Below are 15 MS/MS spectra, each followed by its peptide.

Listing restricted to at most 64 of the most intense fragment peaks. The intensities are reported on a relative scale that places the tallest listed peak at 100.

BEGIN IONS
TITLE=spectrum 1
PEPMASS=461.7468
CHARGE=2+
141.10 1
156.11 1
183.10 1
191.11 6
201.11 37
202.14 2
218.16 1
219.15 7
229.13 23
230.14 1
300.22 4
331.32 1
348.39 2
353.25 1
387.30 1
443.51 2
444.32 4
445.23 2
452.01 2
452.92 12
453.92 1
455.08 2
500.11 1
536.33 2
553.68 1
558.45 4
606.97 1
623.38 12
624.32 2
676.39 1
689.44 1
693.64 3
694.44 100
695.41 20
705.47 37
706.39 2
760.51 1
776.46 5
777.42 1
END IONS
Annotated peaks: y(4) at 536.33; y(5) +S at 623.38; y(6) +A at 694.44; b(2) +DI at 229.13; b(3) +A at 300.22; b(7) at 776.46; a(2) at 201.11; precursor-H2O++ at 452.92; y(5) isotope at 624.32; y(6) isotope at 695.41; b(7) isotope at 777.42
What it could be:
1. DIASFLEK | 98%

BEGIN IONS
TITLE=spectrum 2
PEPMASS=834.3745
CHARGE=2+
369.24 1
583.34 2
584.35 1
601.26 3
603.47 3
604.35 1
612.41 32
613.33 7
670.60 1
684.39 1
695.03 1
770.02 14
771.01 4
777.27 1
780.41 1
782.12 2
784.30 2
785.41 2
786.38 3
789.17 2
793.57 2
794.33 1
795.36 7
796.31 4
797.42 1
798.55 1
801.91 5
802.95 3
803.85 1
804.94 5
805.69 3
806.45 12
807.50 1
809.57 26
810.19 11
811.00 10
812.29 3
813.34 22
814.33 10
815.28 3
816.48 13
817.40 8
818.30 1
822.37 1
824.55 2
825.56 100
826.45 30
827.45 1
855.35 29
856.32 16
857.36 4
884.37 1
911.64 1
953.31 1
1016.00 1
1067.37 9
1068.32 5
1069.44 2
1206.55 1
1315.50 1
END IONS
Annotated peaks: y(6) at 784.30; y(7) +A at 855.35; y(9) +PD at 1067.37; y(10)++ +R at 612.41; y(13)++ +SLD at 770.02; b(5) at 601.26; b(7) +PD at 813.34; b(5)-H2O at 583.34; b(7)-H2O at 795.36; precursor-H2O++ at 825.56; b(7) isotope at 814.33; y(7) isotope at 856.32; y(9) isotope at 1068.32
What it could be:
1. ESLDRPDAGTYQC(+57.02)R | 90%

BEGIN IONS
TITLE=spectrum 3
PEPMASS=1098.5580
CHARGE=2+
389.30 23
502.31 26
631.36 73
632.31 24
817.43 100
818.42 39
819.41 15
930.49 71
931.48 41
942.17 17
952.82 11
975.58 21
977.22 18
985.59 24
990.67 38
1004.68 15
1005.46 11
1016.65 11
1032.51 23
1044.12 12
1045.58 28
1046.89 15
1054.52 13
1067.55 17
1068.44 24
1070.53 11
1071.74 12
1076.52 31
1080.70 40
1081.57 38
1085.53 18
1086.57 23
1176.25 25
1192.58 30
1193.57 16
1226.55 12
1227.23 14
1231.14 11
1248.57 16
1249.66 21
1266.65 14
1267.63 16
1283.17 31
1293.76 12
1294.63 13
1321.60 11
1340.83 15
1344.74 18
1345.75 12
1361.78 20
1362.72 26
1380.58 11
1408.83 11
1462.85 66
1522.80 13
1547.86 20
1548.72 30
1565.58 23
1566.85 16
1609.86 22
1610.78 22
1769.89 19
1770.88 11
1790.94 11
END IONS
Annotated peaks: y(3) +NQK at 389.30; y(4) +I at 502.31; y(5) +E at 631.36; y(6) +W at 817.43; y(7) +L at 930.49; y(9) +VY at 1192.58; y(10) +T at 1293.76; y(12) +DN at 1522.80; y(13) +S at 1609.86; y(14) +C(+57.02) at 1769.89; y(15)++ +L at 942.17; y(16)++ +S at 985.59; b(11) at 1266.65; y(8)-NH3 at 1076.52; b(10)-H2O at 1085.53; b(10)-NH3 at 1086.57; b(11)-H2O at 1248.57; b(11)-NH3 at 1249.66; b(12)-H2O at 1361.78; b(12)-NH3 at 1362.72; b(13)-NH3 at 1548.72; b(15)-NH3 at 1790.94; y(5) isotope at 632.31; y(6) isotope at 818.42; y(7) isotope at 931.48; y(9) isotope at 1193.57; y(10) isotope at 1294.63; y(13) isotope at 1610.78; y(14) isotope at 1770.88
What it could be:
1. LLSLC(+57.02)SDNTVYLWEINQK | 99%

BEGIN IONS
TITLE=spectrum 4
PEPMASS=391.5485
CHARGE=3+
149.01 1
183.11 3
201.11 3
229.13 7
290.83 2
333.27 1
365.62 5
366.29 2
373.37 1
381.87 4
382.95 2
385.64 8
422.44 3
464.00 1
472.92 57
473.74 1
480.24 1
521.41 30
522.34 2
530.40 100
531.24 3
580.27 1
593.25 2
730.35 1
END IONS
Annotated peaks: y(3)++ +FAK at 183.11; y(5) +LD at 593.25; y(6) +H at 730.35; y(6)++ at 365.62; y(7)++ +L at 422.44; y(8)++ +T at 472.92; y(9)++ +D at 530.40; b(2) +ID at 229.13; b(5) +TLH at 580.27; y(9)-H2O++ at 521.41; precursor-H2O+++ at 385.64
What it could be:
1. IDTLHLDFAK | 99%

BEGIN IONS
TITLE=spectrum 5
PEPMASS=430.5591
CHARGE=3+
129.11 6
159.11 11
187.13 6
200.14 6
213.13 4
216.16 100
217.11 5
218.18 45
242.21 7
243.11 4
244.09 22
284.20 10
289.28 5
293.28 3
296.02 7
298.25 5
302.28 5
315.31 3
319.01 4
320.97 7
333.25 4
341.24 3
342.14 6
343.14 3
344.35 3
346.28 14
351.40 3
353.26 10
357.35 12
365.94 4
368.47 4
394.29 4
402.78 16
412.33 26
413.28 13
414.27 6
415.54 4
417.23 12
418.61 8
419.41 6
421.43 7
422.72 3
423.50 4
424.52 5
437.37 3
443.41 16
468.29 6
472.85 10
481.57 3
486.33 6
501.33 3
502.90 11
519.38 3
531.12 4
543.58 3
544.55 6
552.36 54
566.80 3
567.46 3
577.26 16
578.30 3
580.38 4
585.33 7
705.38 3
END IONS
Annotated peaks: y(3) +GNR at 346.28; y(4) +A at 417.23; y(5) +C(+57.02) at 577.26; y(6) +Q at 705.38; y(6)++ at 353.26; y(7)++ +V at 402.78; y(9)++ +SI at 502.90; y(10)++ +V at 552.36; b(2) +SV at 187.13; b(5) +VSI at 486.33; b(6) +V at 585.33; b(7)++ +Q at 357.35; b(9)++ +C(+57.02)A at 472.85; b(5)-H2O at 468.29; b(6)-H2O++ at 284.20; a(2) at 159.11; y(5) isotope at 578.30
What it could be:
1. SVVSIVQC(+57.02)AGNR | 99%

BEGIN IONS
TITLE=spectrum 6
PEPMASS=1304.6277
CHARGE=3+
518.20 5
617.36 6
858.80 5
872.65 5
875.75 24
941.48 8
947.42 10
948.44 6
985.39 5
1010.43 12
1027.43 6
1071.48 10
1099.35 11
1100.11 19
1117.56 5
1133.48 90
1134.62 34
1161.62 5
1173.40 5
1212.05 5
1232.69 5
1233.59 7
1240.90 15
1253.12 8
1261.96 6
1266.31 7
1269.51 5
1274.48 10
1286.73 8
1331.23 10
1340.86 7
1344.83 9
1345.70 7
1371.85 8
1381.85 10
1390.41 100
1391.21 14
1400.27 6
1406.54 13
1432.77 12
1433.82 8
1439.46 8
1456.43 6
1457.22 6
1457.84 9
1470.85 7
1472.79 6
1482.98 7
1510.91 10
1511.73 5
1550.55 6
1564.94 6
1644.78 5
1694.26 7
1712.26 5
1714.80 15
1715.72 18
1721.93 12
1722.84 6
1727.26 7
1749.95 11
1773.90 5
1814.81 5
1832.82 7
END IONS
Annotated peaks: y(10) at 1133.48; y(11) +V at 1232.69; y(13) +SL at 1432.77; y(16) +PGY at 1749.95; y(16)++ at 875.75; y(19)++ +PYM at 1071.48; y(20)++ +G at 1099.35; y(21)++ +F at 1173.40; y(23)++ +EG at 1266.31; y(32)++ at 1721.93; b(10) at 947.42; b(17) at 1714.80; b(24)++ at 1240.90; b(26)++ +SL at 1340.86; b(27)++ +V at 1390.41; b(10) isotope at 948.44; y(10) isotope at 1134.62; y(13) isotope at 1433.82; b(17) isotope at 1715.72
What it could be:
1. TLAAISSSTDPSSYEGFGPYMPGYSLVPYNDLAALEK | 90%

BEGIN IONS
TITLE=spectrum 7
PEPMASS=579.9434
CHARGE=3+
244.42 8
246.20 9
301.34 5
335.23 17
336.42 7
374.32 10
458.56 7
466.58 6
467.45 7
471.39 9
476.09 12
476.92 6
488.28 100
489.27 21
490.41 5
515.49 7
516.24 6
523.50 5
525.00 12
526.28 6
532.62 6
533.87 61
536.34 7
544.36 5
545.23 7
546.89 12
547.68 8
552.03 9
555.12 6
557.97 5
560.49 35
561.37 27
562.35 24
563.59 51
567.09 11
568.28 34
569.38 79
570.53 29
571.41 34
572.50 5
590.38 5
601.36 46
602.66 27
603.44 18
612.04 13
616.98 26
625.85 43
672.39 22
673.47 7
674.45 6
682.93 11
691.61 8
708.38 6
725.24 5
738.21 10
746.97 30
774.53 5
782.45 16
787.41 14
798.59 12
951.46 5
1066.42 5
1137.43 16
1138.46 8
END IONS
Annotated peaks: y(2) +AR at 246.20; y(3) +Q at 374.32; y(4) +N at 488.28; y(5) +I at 601.36; y(5)++ at 301.34; y(6) +A at 672.39; y(7) +D at 787.41; y(14)++ at 798.59; b(7) at 708.38; b(9) +NE at 951.46; b(9)++ at 476.09; b(10) +D at 1066.42; b(10)++ at 533.87; b(11) +A at 1137.43; b(11)++ at 569.38; b(12)++ +I at 625.85; b(13)++ +N at 682.93; b(14)++ +Q at 746.97; b(15)++ +A at 782.45; y(10)-H2O++ at 571.41; b(11)-H2O++ at 560.49; b(12)-H2O++ at 616.98; y(4) isotope at 489.27; y(6) isotope at 673.47; b(11) isotope at 1138.46
What it could be:
1. AALEHGENEDAINQAR | 99%

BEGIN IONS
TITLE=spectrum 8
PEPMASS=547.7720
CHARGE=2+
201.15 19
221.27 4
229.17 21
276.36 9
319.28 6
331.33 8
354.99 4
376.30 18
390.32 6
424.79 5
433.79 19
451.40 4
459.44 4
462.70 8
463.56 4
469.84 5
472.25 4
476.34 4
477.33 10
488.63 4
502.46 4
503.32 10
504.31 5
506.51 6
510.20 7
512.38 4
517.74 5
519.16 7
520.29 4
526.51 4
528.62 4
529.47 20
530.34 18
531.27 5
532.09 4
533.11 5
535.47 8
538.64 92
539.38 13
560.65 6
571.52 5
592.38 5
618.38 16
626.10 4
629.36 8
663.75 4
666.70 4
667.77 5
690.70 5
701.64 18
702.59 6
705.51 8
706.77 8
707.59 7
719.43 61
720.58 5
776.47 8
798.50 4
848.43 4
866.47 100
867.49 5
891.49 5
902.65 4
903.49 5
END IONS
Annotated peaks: y(3) +DGK at 319.28; y(4) +A at 390.32; y(5) +L at 503.32; y(6) +D at 618.38; y(7) +T at 719.43; y(8) +F at 866.47; y(8)++ at 433.79; b(2) +DL at 229.17; b(3) +F at 376.30; b(4) +T at 477.33; b(5) +D at 592.38; b(6) +L at 705.51; b(7) +A at 776.47; b(8) +D at 891.49; y(8)-H2O at 848.43; a(2) at 201.15; precursor-H2O++ at 538.64; y(7) isotope at 720.58; y(8) isotope at 867.49
What it could be:
1. DLFTDLADGK | 99%

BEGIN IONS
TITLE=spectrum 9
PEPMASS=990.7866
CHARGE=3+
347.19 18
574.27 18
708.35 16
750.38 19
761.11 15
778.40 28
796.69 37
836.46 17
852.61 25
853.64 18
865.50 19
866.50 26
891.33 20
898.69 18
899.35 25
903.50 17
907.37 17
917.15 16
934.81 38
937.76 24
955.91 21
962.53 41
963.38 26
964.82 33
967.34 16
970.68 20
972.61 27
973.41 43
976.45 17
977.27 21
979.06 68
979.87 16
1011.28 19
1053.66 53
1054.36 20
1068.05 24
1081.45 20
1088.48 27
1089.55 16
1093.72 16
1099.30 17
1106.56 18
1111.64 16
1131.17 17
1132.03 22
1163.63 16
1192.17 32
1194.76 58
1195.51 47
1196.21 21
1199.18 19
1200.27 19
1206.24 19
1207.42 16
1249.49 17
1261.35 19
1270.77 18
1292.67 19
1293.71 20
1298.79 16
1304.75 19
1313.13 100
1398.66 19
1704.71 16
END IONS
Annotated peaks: y(3) +GDR at 347.19; y(5) +NI at 574.27; y(7) +GF at 778.40; y(8) +S at 865.50; b(10) at 1106.56; b(11) +G at 1163.63; b(12) +E at 1292.67; b(14)++ +VE at 761.11; b(15)++ +A at 796.69; b(16) +L at 1704.71; b(20)++ at 1053.66; b(23)++ +SGF at 1199.18; b(27)++ at 1398.66; y(12)-NH3 at 1249.49; y(23)-H2O++ at 1206.24
What it could be:
1. TPIVMGFEC(+57.02)AGEVEALGENTSGFNIGDR | 90%

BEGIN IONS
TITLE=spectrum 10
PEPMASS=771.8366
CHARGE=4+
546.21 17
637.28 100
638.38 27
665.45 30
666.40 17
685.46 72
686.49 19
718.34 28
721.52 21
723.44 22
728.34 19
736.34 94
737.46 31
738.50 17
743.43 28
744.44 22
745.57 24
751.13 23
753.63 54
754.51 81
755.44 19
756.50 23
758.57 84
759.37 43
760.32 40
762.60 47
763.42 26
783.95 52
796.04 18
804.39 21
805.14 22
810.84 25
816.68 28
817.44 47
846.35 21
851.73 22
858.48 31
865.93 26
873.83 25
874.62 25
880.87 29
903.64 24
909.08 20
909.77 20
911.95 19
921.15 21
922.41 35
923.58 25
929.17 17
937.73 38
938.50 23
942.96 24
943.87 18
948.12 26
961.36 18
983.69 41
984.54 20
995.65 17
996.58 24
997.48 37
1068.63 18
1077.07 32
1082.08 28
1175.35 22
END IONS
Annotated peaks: y(5) at 637.28; y(6) +V at 736.34; y(7) +W at 922.41; y(13)++ at 817.44; y(15)++ +TC(+57.02) at 948.12; y(16)++ +A at 983.69; b(16)++ at 873.83; b(17)++ +Q at 937.73; b(19)++ +C(+57.02)Q at 1082.08; y(6)-H2O or y(17)+++ at 718.34; y(5) isotope at 638.38; y(6) isotope at 737.46; y(7) isotope at 923.58
What it could be:
1. EQTSSTEGLWATC(+57.02)HGTQC(+57.02)QWVFDNNK | 99%

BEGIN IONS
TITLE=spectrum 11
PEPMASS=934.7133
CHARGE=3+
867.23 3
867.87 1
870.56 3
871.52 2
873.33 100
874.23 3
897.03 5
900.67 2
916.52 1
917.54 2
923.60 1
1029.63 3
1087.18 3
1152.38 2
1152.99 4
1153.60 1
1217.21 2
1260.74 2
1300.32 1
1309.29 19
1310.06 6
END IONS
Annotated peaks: y(17)++ at 1029.63; y(18)++ +D at 1087.18; y(21)++ +SEM at 1260.74; y(22)++ +P at 1309.29; y(22)+++ at 873.33; y(23)+++ +A at 897.03
What it could be:
1. NAPSEMDEQEEQEHEQNEEDISGK | 90%

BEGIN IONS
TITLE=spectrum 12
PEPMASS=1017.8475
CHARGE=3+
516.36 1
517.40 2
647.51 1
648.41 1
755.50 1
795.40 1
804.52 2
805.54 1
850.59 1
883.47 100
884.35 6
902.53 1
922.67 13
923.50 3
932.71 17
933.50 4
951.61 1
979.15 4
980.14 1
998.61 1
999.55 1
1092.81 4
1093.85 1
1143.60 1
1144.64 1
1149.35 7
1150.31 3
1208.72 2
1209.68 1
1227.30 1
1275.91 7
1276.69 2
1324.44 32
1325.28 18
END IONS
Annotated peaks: y(19)++ at 922.67; y(20)++ +I at 979.15; y(22)++ +NI at 1092.81; y(23)++ +I at 1149.35; y(26)++ +PGV at 1275.91; y(27)++ +P at 1324.44; y(27)+++ at 883.47
What it could be:
1. EAGFPPGVINIIPGYGPTAGGAIASHMDVDK | 90%

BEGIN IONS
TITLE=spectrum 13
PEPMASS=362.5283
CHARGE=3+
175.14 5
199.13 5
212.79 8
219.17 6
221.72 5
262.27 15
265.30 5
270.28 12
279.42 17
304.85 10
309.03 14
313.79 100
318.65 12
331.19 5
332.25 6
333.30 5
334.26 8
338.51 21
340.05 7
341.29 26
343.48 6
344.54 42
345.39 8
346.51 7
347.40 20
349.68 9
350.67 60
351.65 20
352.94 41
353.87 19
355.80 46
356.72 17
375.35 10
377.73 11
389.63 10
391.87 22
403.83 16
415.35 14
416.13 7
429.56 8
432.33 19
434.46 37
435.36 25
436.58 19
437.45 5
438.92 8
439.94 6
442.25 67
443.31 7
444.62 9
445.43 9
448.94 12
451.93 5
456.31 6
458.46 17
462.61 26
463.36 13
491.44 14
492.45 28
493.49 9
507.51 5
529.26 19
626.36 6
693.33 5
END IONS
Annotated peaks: y(1) +R at 175.14; y(2) +S at 262.27; y(3) +I at 375.35; y(4) +G at 432.33; y(5) +P at 529.26; y(5)++ at 265.30; y(6) +P at 626.36; y(6)++ at 313.79; y(7)++ +R at 391.87; b(5)++ at 279.42; b(9)++ at 456.31; b(2)-H2O at 199.13; b(4)-H2O at 442.25; b(7)-H2O++ at 347.40
What it could be:
1. ESSRPPGISR | 99%

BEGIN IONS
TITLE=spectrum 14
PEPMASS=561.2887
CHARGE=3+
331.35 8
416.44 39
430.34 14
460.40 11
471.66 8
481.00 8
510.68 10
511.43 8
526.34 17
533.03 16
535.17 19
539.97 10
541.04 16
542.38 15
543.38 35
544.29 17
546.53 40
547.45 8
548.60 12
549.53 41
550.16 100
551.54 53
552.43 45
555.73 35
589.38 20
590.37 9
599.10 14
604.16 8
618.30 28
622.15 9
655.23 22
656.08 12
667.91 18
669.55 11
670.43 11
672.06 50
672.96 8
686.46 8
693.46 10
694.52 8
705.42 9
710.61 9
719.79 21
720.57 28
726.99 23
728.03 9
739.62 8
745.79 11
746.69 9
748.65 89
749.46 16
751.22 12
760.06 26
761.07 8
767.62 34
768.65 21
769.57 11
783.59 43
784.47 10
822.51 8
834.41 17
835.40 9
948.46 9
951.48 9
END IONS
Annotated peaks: y(3) +LAK at 331.35; y(4) +E at 460.40; y(5) +E at 589.38; y(7)++ +NK at 416.44; y(8)++ +E at 481.00; y(9)++ +H at 549.53; y(10)++ +V at 599.10; y(12)++ +EL at 719.79; y(13)++ +G at 748.65; y(8)-H2O++ at 471.66; y(5) isotope at 590.37
What it could be:
1. WGELVHENKEELAK | 99%

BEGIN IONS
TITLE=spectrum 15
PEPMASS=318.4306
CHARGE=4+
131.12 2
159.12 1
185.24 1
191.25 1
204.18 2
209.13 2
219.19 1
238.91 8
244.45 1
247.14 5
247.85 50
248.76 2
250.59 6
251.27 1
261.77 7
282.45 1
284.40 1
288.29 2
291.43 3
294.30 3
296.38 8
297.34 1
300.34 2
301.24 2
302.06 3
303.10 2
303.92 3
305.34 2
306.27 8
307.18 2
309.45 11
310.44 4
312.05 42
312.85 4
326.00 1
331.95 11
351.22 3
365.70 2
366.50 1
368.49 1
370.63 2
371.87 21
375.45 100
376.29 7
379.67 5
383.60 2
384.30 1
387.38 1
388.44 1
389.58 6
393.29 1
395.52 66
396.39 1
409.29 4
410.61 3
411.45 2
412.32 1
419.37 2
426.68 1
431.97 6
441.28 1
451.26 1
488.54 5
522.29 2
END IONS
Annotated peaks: y(6)++ at 375.45; y(7)++ +I at 431.97; y(8)++ +L at 488.54; y(9)+++ +H at 371.87; y(10)+++ +A at 395.52; b(4) at 409.29; b(5)++ +I at 261.77; y(5)++ or b(7)-H2O++ at 331.95
What it could be:
1. SAHLISAYRPR | 99%

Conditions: Organism: Magallana gigas. The proteins had been digested by trypsin. Fragment masses are of low resolution, good to about 0.5 m/z.